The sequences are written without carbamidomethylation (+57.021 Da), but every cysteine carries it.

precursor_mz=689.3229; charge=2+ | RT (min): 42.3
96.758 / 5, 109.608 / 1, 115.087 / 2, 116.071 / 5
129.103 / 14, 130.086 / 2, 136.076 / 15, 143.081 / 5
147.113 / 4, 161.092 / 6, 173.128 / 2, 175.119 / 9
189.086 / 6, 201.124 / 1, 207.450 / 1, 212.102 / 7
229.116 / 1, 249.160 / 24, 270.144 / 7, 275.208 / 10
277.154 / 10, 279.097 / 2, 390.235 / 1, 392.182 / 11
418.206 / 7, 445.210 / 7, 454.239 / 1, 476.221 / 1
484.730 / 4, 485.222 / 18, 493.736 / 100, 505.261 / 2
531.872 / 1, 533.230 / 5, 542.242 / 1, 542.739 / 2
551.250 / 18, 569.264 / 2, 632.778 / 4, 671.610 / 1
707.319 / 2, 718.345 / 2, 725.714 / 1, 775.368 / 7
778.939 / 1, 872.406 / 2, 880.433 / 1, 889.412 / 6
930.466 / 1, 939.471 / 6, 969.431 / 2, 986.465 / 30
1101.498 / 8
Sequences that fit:
  LYDPNGGKDNER	0.99
Modifications: none | Explained intensity: 76% | Bonds covered: 9 of 11 | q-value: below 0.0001 | Protein: Glutamine synthetase (TRIADDRAFT_49883, B3RP27) | Protein positions: 269-280 | Neutral mass: 1376.631 Da | Residues whose order the peaks leave open: G7-K8, N10-E11
Ions assigned: 175.119 [y1], 418.206 [y3], 533.230 [y4], 718.345 [y6], 775.368 [y7], 889.412 [y8], 445.210 [y8(2+)], 986.465 [y9], 493.736 [y9(2+)], 1101.498 [y10], 551.250 [y10(2+)], 632.778 [y11(2+)], 277.154 [b2], 392.182 [b3], 969.431 [y9-NH3], 484.730 [y9-H2O(2+)], 485.222 [y9-NH3(2+)], 542.242 [y10-H2O(2+)], 542.739 [y10-NH3(2+)], 249.160 [a2], 212.102 [internal PN], 279.097 [internal YD], 454.239 [internal PNGGK], 569.264 [internal PNGGKD], 136.076 [imm(Y)]

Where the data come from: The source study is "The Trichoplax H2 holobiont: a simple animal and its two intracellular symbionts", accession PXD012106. Biological source: Trichoplax sp. H2. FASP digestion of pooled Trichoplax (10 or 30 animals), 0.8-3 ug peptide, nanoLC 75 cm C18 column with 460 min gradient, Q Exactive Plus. Conditions of this sample: material: whole animals. Peptides were generated by digestion with trypsin. Frag. method: HCD.